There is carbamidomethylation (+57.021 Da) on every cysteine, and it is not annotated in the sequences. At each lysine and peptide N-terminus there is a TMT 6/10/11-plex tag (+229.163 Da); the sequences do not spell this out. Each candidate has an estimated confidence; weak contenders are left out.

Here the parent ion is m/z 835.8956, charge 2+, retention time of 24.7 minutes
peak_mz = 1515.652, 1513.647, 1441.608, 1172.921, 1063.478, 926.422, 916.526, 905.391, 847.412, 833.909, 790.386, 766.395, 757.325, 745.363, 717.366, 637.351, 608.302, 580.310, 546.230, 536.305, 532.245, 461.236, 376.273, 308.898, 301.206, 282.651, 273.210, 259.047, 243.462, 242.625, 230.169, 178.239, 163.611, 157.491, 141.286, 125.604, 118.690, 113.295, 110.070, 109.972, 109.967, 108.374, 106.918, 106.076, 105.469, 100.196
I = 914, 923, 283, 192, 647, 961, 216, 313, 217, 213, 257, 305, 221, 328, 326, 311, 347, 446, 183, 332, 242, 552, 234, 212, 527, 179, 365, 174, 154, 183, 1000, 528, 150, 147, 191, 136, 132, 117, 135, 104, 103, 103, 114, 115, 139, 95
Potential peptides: {"ACFHCETCK": "99%"}
Modified residues: only the fixed ones; Elemental formula: C64[13C]8H113N17[15N]2O20S3; Calculated monoisotopic mass: 1669.7780 Da; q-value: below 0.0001; Source protein: LIM and SH3 domain protein 1 (LASP1, A0ABI8AEU2); Position in protein: 28-36; Order taken from the database: none
Fragment matches:
- 110.070: imm(H)
- 230.169: tag ion
- 273.210: a1
- 301.206: b1
- 376.273: y1
- 461.236: b2
- 532.245: y6^2+
- 536.305: y2
- 580.310: a3
- 608.302: b3
- 637.351: y3
- 717.366: a4
- 745.363: b4
- 766.395: y4
- 905.391: b5
- 926.422: y5
- 1063.478: y6

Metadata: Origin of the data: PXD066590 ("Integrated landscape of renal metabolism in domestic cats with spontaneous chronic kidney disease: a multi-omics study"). The sample was prepared from Felis catus. Conditions of this sample: material: kidney cortex. enzyme=trypsin. Instrument for these spectra: Orbitrap Fusion Lumos.